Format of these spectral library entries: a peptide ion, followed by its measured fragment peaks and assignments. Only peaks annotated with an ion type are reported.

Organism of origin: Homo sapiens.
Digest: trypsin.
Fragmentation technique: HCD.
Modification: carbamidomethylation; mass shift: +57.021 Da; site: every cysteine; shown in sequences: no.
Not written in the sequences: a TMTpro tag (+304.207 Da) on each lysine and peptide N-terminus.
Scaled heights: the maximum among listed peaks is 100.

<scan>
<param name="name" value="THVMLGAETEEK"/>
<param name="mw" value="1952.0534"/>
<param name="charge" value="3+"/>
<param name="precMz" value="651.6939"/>
<peak_mz>110.071 171.113 201.087 203.103 213.087 231.098 231.115 263.161 272.165 302.153 305.216 321.699 387.220 406.263 443.761 451.321 472.272 507.792 515.323 525.313 543.322 562.356 572.312 580.363 614.393 642.390 691.400 709.407 773.431 810.454 886.516 921.488 939.497 1049.548 1067.555 1143.614 1180.646</peak_mz>
<RelativeIntensity>30 4 3 5 4 6 3 5 87 5 13 100 41 19 9 41 25 4 9 4 90 8 3 36 9 26 4 18 13 21 3 4 7 3 7 5 3</RelativeIntensity>
<ion>"immonium H" "internal-LG" "internal-AE" "internal-ET-CO" "internal-ET-H2O" "internal-ET" "internal-VM" "b2-H2O++" "b2++" "internal-MLG" "cleaved tag" "b3++" "b4++" "b1" "b5++" "y1" "b6++" "b7++" "a2" "b2-H2O" "b2" "y2-H2O" "b8++" "y2" "a3" "b3" "y3-H2O" "y3" "b4" "y4" "b5" "y5-H2O" "y5" "y7-H2O" "y7" "b8" "y8"</ion>
</scan>
Probability correct: 0.99

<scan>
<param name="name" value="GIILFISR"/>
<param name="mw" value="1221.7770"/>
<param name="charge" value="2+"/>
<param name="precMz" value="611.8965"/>
<peak_mz>112.087 120.081 158.092 175.119 245.124 262.151 358.208 362.237 374.243 447.326 475.320 522.304 588.405 602.890 635.386 701.489 748.469 820.566 848.558</peak_mz>
<RelativeIntensity>15 74 20 100 30 20 8 22 14 14 40 8 85 14 15 100 17 11 50</RelativeIntensity>
<ion>"immonium R-NH3" "immonium F" "y1-NH3" "y1" "y2-NH3" "y2" "y3-NH3" "b1" "internal-ILF" "a2" "b2" "y4" "b3" "precursor-H2O++" "y5" "b4" "y6" "a5" "b5"</ion>
</scan>
Probability correct: 0.99

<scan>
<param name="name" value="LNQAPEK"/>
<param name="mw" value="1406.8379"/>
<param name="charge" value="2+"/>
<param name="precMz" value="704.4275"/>
<peak_mz>243.108 305.215 390.304 418.299 451.320 532.341 562.352 580.363 632.406 660.401 677.416 695.920 731.437 748.452 859.481 876.511 957.536 990.557</peak_mz>
<RelativeIntensity>5 34 16 40 46 23 4 15 14 46 100 8 58 28 4 5 8 15</RelativeIntensity>
<ion>"internal-NQ" "cleaved tag" "a1" "b1" "y1" "b2" "y2-H2O" "y2" "a3" "b3" "y3" "precursor-NH3++" "b4" "y4" "y5-NH3" "y5" "b6" "y6"</ion>
</scan>
Probability correct: 0.99

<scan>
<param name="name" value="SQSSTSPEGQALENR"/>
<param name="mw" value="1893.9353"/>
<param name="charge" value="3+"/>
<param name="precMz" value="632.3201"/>
<peak_mz>157.097 175.119 185.092 186.087 199.108 227.103 257.125 272.136 284.125 289.162 305.217 392.249 412.182 418.204 492.309 502.294 507.255 520.306 531.288 579.344 589.329 602.325 607.339 666.374 676.360 694.372 730.383 767.424 770.375 777.408 787.404 795.419 854.458 864.440 882.447 898.436 916.447 996.477 1013.499 1100.530 1201.591</peak_mz>
<RelativeIntensity>7 20 6 6 31 25 6 13 9 32 6 25 8 13 6 9 20 56 22 7 14 43 46 6 30 36 10 7 6 28 85 23 12 16 22 9 48 6 100 15 5</RelativeIntensity>
<ion>"internal-SP-CO" "y1" "internal-SP" "internal-GQ" "internal-PE-CO" "internal-PE" "internal-GQA" "y2-NH3" "internal-PEG" "y2" "cleaved tag" "b1" "internal-PEGQ" "y3" "a2" "b2-H2O" "y9++" "b2" "y4" "a3" "b3-H2O" "y5" "b3" "a4" "b4-H2O" "b4" "y6" "a5" "y7-NH3" "b5-H2O" "y7" "b5" "a6" "b6-H2O" "b6" "y8-H2O" "y8" "y9-NH3" "y9" "y10" "y11"</ion>
</scan>
Probability correct: 0.99